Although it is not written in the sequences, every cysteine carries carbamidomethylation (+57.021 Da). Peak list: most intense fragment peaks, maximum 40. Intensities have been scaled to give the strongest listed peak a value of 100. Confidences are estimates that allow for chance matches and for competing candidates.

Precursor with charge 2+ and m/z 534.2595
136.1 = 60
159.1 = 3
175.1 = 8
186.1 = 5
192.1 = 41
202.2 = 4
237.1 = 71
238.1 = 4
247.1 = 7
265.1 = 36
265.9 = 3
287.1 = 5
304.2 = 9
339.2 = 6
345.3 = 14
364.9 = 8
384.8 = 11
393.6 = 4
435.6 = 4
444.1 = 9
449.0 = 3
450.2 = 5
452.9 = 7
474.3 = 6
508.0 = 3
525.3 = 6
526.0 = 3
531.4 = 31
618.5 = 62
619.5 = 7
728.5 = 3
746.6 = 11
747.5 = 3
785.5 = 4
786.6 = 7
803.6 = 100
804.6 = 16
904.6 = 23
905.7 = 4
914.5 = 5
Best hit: YTGQSGEGLR
Probability: 99%
Runners-up: nothing close
PTMs: none; Calculated monoisotopic mass: 1066.5043 Da; Precursor mass error: +0.1 ppm; Share of listed intensity explained: 74%; Measured neutral mass: 1066.504 Da; Stretches of unproven order: G8-L9
Annotation: 175.1 -> y1; 237.1 -> a2; 247.1 -> b2-H2O; 265.1 -> b2; 304.2 -> b3-H2O; 345.3 -> y3; 364.9 -> y7-H2O++; 444.1 -> y9-H2O++; 450.2 -> b4; 452.9 -> y9++; 474.3 -> y4; 525.3 -> precursor-H2O++; 531.4 -> y5; 618.5 -> y6; 619.5 -> y6 isotope; 728.5 -> y7-H2O; 746.6 -> y7; 747.5 -> y7 isotope; 785.5 -> y8-H2O; 786.6 -> y8-NH3; 803.6 -> y8; 804.6 -> y8 isotope; 904.6 -> y9; 905.7 -> y9 isotope

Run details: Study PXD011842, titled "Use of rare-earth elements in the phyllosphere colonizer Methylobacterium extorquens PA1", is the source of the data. The biological material was derived from Methylorubrum extorquens PA1. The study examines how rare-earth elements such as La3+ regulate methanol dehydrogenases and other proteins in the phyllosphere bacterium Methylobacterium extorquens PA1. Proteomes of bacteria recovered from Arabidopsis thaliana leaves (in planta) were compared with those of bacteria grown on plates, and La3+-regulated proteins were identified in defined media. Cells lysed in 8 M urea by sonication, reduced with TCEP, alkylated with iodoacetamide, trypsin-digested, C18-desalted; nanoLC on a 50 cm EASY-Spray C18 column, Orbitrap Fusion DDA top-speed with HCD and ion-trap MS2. Sample conditions: strain: PA1; material: bacterial cells. Protease for the digest: trypsin. Precursors were fragmented using HCD; instrument: Orbitrap Fusion. Expect fragment mass errors of up to 0.5 m/z.